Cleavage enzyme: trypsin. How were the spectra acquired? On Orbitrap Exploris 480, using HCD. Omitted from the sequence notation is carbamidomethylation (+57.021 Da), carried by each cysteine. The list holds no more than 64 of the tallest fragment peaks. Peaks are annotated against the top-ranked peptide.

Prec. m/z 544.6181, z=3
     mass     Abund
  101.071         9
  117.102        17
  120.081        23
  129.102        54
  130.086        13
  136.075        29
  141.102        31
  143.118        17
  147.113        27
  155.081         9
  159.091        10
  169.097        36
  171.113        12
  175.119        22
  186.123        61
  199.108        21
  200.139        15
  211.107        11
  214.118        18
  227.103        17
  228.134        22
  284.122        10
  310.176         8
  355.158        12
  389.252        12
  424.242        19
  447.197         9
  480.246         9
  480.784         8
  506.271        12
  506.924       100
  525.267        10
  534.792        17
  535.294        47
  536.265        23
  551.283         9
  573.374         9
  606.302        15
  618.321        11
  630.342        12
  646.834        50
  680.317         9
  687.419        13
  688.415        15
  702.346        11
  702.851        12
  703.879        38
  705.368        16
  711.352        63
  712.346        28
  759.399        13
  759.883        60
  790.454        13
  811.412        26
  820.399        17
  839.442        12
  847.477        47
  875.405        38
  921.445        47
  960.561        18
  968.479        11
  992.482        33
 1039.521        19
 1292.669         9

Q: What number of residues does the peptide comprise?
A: 14 residues long.

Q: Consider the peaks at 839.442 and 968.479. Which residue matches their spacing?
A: Peak-to-peak difference 129.037; matches glutamate (E), residue mass 129.043.

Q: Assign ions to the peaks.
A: y1 at 147.113, y2 at 310.176, y4 at 525.267, y5 at 711.352, y6 at 839.442, y7 at 968.479, y8 at 1039.521, y10^2 at 618.321, y11 at 1292.669, y11^2 at 646.834, y13^2 at 759.883, y13^3 at 506.924, y1-H2O at 129.102, y1-NH3 at 130.086, y12-H2O^2 at 702.346, PEG internal at 284.122, PEGPV internal at 480.246, PEGPVA internal at 551.283, immonium Y at 136.075, immonium W at 159.091, y12-H2O^2 M+1 at 702.851

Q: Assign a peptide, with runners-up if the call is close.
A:
1. IPEGPVAEKWTNYK | secure, 99%